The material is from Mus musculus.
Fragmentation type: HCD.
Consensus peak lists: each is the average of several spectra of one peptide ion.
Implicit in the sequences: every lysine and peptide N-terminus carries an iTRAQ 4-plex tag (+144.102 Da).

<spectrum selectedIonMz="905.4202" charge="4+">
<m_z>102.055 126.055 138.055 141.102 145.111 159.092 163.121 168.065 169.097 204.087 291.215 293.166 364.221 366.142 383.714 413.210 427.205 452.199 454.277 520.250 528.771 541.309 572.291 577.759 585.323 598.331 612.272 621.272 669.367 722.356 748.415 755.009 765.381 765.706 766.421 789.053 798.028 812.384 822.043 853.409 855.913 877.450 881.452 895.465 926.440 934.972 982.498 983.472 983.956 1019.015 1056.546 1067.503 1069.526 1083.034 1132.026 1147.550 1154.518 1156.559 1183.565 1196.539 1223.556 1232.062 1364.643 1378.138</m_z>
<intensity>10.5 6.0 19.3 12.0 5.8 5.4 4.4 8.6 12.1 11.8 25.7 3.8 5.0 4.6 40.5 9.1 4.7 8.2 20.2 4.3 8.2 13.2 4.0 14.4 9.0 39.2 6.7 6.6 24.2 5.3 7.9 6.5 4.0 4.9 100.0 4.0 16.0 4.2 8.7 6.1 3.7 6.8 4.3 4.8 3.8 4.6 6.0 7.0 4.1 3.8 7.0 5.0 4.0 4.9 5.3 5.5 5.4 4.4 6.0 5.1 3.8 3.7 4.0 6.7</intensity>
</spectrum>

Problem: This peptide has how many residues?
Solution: The peptide has 30 residues.

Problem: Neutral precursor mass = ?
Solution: With 1.00728 as the proton mass, (m/z − 1.00728) × 4 = 3617.652 Da.

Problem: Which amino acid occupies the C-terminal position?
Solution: It is lysine (K).

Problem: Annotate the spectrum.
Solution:
  291.215 y1
  454.277 y2
  541.309 y3
  598.331 y4
  669.367 y5
  766.421 y6
  383.714 y6++
  895.465 y7
  982.498 y8
  1069.526 y9
  1156.559 y10
  853.409 b6
  427.205 b6++
  520.250 b7++
  1154.518 b8
  577.759 b8++
  621.272 b9++
  926.440 b14++
  1067.503 b17++
  1132.026 b18++
  755.009 b18+++
  1196.539 b19++
  798.028 b19+++
  1232.062 b20++
  748.415 y6-H2O
  877.450 y7-H2O
  585.323 b4-H3PO4
  293.166 b4-H3PO4++
  1056.546 b8-H3PO4
  528.771 b8-H3PO4++
  572.291 b9-H3PO4++
  612.272 b9-H2O++
  1083.034 b18-H3PO4++
  1147.550 b19-H3PO4++
  1378.138 b24-H3PO4++
  141.102 PA-CO internal
  169.097 PA internal
  102.055 imm. E
  159.092 imm. W
  145.111 whole tag

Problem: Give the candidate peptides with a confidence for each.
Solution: TRNS[+79.9663]GIWDSPELDRNPAEEASSSEPAGSYK
Conf.: fairly high, 85%
Lower-ranked matches: T[+79.9663]RNSGIWDSPELDRNPAEEASSSEPAGSYK (very low, 15%)

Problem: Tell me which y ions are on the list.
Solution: y1, y2, y3, y4, y5, y6, y7, y8, y9 and y10.